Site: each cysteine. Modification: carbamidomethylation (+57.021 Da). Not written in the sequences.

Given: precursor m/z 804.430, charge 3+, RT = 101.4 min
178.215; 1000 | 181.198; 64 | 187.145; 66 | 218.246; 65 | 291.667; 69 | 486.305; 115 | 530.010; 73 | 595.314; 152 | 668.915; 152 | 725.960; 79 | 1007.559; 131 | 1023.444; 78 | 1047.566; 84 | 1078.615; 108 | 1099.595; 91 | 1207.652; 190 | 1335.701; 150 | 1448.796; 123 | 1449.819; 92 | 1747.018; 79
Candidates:
  ITSCIFQLLQEAGIK(gg)TAFTR | 90%
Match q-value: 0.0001; From protein: Bifunctional phosphoribosylaminoimidazole carboxylase/phosphoribosylaminoimidazole succinocarboxamide synthetase (PAICS, P22234); Precursor neutral mass: 2410.268 Da
Fragment assignments:
187.145	a2
595.314	y5
1007.559	y8
1078.615	y9
1207.652	y10
1335.701	y11
1448.796	y12

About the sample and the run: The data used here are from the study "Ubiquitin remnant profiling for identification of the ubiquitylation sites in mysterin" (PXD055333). Sample from Homo sapiens. Sample conditions: strain: HEK293T; material: cells; genotype: mysterin RING finger and ATPase mutant (H4014N/K2426A/K2775A) overexpression; extract: K-ε-GG ubiquitin remnant peptide enrichment. The enzyme used for digestion was trypsin. The peptide ions were fragmented by HCD; the mass spectrometer was Orbitrap Fusion Lumos.